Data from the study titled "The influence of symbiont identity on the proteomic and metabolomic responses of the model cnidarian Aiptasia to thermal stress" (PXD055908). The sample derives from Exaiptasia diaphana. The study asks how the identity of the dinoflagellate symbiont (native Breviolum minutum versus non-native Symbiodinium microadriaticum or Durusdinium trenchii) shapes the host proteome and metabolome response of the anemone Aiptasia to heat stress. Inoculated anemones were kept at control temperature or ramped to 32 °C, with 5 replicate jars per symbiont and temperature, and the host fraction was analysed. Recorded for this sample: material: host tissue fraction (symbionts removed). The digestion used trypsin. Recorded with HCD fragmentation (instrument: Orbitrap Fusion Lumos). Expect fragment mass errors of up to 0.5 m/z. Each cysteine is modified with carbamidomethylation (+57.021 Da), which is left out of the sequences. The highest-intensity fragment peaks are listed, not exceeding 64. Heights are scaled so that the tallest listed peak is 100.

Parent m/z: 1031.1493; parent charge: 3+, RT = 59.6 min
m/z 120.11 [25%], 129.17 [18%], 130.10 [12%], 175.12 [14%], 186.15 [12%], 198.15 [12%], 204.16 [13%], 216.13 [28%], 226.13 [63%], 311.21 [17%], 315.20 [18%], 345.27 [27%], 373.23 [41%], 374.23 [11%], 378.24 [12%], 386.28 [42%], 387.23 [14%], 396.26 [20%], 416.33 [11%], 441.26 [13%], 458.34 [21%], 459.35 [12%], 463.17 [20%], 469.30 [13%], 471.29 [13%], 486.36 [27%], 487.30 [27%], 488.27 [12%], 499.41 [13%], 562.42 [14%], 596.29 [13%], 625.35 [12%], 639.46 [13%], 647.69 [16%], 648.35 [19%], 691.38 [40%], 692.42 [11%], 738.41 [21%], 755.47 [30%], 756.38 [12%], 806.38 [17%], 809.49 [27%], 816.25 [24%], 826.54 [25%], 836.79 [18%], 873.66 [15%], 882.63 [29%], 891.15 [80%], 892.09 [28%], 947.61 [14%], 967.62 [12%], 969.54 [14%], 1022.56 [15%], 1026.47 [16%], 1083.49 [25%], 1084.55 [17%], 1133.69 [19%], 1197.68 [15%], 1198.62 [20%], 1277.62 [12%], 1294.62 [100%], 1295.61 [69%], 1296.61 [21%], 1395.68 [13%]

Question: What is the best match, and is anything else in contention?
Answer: SQVALANAAPGAFIPQCTPNGGYDEVQCR (0.99)

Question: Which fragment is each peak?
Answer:
120.11	imm F
175.12	y1
198.15	b2-H2O
216.13	b2
315.20	b3
386.28	b4
387.23	b4 13C
463.17	y3
499.41	b5
562.42	y4
691.38	y5
692.42	y5 13C
738.41	b8-NH3
755.47	b8
756.38	b8 13C
806.38	y6
809.49	b9-NH3
826.54	b9
891.15	y15²⁺
947.61	y16²⁺
969.54	y7
1026.47	y8
1083.49	y9
1084.55	y9 13C
1133.69	y20²⁺
1197.68	y10
1198.62	b13
1277.62	y11-NH3
1294.62	y11
1295.61	y11 13C
1395.68	y12

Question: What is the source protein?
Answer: Uncharacterized protein (A0A913YK56), residues 2662 to 2690.